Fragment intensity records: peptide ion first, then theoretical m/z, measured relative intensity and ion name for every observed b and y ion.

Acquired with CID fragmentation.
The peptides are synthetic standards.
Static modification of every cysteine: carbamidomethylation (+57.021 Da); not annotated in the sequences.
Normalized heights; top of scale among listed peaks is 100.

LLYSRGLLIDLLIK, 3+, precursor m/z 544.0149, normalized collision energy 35
227.175 9 b2
357.742 2 y6++
402.242 2 b7++
414.284 3 y7++
458.784 5 b8++
515.326 3 b9++
601.392 4 y5
620.903 6 y11++
685.924 1 b12++
702.435 100 y12++
714.476 8 y6
758.977 7 y13++
803.477 3 b7
827.560 4 y7
916.561 2 b8

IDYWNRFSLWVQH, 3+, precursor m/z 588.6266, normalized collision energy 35
229.118 7 b2
284.135 2 y2
285.145 4 y4++
341.687 2 y5++
383.204 9 y3
385.203 1 y6++
392.182 4 b3
424.706 4 b6++
458.737 3 y7++
498.240 11 b7++
536.788 7 y8++
541.756 9 b8++
569.283 27 y4
578.261 3 b4
598.298 3 b9++
682.367 14 y5
686.849 32 y10++
691.338 7 b10++
692.304 6 b5
740.872 5 b11++
768.381 100 y11++
769.399 46 y6
804.902 9 b12++
825.894 41 y12++
848.405 2 b6
916.468 3 y7
1082.505 3 b8
1195.589 3 b9

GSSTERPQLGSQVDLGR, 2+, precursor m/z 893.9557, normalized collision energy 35
345.224 50 y3
460.251 4 y4
462.183 1 b5
472.762 2 y9++
478.743 2 b9++
507.254 1 b10++
536.791 1 y10++
550.770 2 b11++
559.320 3 y5
585.317 1 y11++
614.799 3 b12++
618.284 18 b6
663.368 25 y12++
687.378 4 y6
715.337 4 b7
721.847 6 b14++
727.889 5 y13++
774.410 4 y7
778.413 8 y14++
821.929 8 y15++
831.432 13 y8
843.396 7 b8
865.445 4 y16++
944.516 6 y9
956.480 6 b9
1013.501 3 b10
1072.575 2 y10
1100.533 3 b11
1169.627 46 y11
1228.592 4 b12
1327.660 6 b13
1442.687 100 b14
1555.771 3 b15
1612.792 8 b16

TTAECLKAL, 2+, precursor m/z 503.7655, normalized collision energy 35
203.139 33 y2
222.663 2 y4++
274.140 2 b3
302.678 1 y5++
331.234 18 y3
367.199 4 y6++
402.718 39 y7++
403.182 28 b4
438.218 100 b8++
444.318 8 y4
453.242 6 y8++
563.213 3 b5
604.349 13 y5
676.297 14 b6
733.391 14 y6
804.392 80 b7
875.429 52 b8

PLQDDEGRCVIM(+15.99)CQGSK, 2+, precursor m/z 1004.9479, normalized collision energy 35
454.230 25 b4
569.257 50 b5
579.255 25 y5
720.823 25 y12++
726.291 38 y6
778.337 38 y13++
839.375 12 y7
859.868 12 b14++
899.879 25 y15++
911.422 12 b8
1170.521 38 b10
1283.605 100 b11
1311.597 25 y11
1430.640 25 b12
1440.639 50 y12
1555.666 12 y13

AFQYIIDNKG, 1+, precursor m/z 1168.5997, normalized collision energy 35
347.171 8 b3
433.204 10 y4
510.235 50 b4
546.288 40 y5
623.319 100 b5
659.372 18 y6
736.403 55 b6
822.436 27 y7
851.430 31 b7
950.494 12 y8
965.473 30 b8
1093.568 17 b9
1097.563 2 y9

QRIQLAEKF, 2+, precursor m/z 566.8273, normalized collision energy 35
166.086 3 y1
285.167 4 b2
294.181 18 y2
320.200 1 b5++
355.719 2 b6++
398.251 4 b3
420.240 2 b7++
423.224 7 y3
484.288 32 b8++
494.261 11 y4
502.798 2 y8++
526.310 13 b4
607.345 4 y5
639.394 24 b5
710.431 46 b6
839.473 100 b7
848.488 2 y7
967.568 9 b8
1004.589 3 y8

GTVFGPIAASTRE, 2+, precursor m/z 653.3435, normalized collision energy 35
258.145 5 b3
304.162 5 y2
317.661 3 y6++
374.203 2 y7++
405.209 18 y3
422.730 7 y8++
451.241 7 y9++
462.235 14 b5
492.241 35 y4
524.775 36 y10++
559.287 2 b6
563.278 43 y5
574.309 31 y11++
579.817 50 b12++
624.833 53 y12++
634.315 32 y6
672.372 7 b7
743.409 11 b8
747.400 4 y7
814.446 15 b9
844.452 89 y8
901.474 100 y9
1002.525 5 b11
1048.542 34 y10
1147.611 1 y11
1158.627 4 b12